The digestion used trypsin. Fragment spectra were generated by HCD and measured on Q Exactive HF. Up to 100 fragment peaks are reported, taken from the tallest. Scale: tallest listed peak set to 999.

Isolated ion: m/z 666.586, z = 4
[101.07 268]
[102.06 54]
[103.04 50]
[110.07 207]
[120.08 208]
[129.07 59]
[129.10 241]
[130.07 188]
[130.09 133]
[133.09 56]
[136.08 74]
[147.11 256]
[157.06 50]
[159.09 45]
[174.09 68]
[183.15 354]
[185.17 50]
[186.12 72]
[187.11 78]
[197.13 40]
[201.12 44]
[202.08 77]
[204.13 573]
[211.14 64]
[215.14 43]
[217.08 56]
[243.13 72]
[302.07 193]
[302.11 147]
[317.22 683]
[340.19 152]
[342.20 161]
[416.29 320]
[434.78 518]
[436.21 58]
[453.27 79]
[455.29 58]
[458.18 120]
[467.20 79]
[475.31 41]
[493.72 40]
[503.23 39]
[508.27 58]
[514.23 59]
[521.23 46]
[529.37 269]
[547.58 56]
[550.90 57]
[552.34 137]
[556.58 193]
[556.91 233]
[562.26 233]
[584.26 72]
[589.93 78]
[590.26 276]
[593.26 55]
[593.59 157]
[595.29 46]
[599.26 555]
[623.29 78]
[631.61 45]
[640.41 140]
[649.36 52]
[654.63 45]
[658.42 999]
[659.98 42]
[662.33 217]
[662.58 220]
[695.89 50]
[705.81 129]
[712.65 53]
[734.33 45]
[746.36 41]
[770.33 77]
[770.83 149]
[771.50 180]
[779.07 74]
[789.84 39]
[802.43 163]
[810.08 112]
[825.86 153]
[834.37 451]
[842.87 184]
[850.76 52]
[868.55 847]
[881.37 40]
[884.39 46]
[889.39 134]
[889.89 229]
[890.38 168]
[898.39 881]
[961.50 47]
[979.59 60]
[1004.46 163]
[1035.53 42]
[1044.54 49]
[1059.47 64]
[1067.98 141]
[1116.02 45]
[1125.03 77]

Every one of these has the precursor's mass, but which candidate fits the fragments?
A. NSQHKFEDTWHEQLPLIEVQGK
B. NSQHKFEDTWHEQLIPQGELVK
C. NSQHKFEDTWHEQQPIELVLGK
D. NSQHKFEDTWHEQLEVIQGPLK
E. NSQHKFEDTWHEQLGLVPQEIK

C, sequence NSQHKFEDTWHEQQPIELVLGK. Totals of matched b and y ions: 13 for A, 12 for B, 24 for C, 12 for D and 12 for E.

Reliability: 0.99
Fragment assignments: 101.07 is imm Q; 102.06 is imm E; 110.07 is imm H; 120.08 is imm F; 129.10 is y1-H2O; 130.09 is y1-NH3; 147.11 is y1; 159.09 is imm W; 174.09 is a2; 183.15 is internal PI-CO; 186.12 is y2-H2O; 187.11 is y2-NH3; 202.08 is b2; 204.13 is y2; 211.14 is internal PI; 215.14 is internal IE-CO; 217.08 is internal DT; 243.13 is internal IE; 317.22 is y3; 340.19 is internal PIE; 342.20 is internal ELV; 416.29 is y4; 434.78 is y8++; 436.21 is b7++; 453.27 is internal PIEL; 455.29 is internal IELV; 467.20 is b4; 493.72 is b8++; 529.37 is y5; 552.34 is internal PIELV; 556.58 is b13+++; 556.91 is b13+++ isotope; 595.29 is b5; 599.26 is b14+++; 631.61 is b15+++; 640.41 is y6-H2O; 658.42 is y6; 662.33 is precursor-NH3++++; 662.58 is precursor-NH3++++ isotope; 695.89 is y12++; 705.81 is b11++; 770.33 is b12++; 771.50 is y7; 825.86 is b13-NH3++; 834.37 is b13++; 868.55 is y8; 889.39 is b14-H2O++; 889.89 is b14-H2O++ isotope; 898.39 is b14++; 961.50 is y16++; 979.59 is y9-NH3; 1059.47 is b17-NH3++; 1067.98 is b17++; 1116.02 is b18-NH3++